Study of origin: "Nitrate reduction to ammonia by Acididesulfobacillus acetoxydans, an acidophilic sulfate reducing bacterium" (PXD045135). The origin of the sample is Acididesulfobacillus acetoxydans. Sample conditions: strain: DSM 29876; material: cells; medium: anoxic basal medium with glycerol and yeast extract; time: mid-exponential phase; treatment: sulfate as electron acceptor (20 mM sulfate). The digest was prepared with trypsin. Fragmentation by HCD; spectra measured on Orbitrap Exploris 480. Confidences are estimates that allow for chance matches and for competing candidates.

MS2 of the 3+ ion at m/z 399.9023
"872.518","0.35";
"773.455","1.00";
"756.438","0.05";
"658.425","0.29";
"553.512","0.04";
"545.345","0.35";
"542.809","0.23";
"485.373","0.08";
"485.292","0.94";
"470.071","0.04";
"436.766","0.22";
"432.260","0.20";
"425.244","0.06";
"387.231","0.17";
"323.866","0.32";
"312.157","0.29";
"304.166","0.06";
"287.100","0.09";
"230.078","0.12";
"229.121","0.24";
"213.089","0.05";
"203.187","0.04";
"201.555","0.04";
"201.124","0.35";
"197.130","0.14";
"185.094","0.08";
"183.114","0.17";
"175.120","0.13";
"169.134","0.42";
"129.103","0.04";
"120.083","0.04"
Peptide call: IDPVDILKER - 0.99
Formula: C53H92N14O17
Theoretical neutral mass: 1196.6765 Da
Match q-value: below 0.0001
Species: Acididesulfobacillus acetoxydans
Neutral mass: 1196.685 Da
Fragment assignments: 175.120 is y1 | 304.166 is y2 | 432.260 is y3 | 545.345 is y4 | 658.425 is y5 | 773.455 is y6 | 387.231 is y6^2+ | 872.518 is y7 | 436.766 is y7^2+ | 485.292 is y8^2+ | 323.866 is y8^3+ | 542.809 is y9^2+ | 229.121 is b2 | 425.244 is b4 | 756.438 is y6-NH3 | 201.124 is a2 | 169.134 is internal-PV-CO | 185.094 is internal-DP-CO | 197.130 is internal-PV | 213.089 is internal-DP | 312.157 is internal-DPV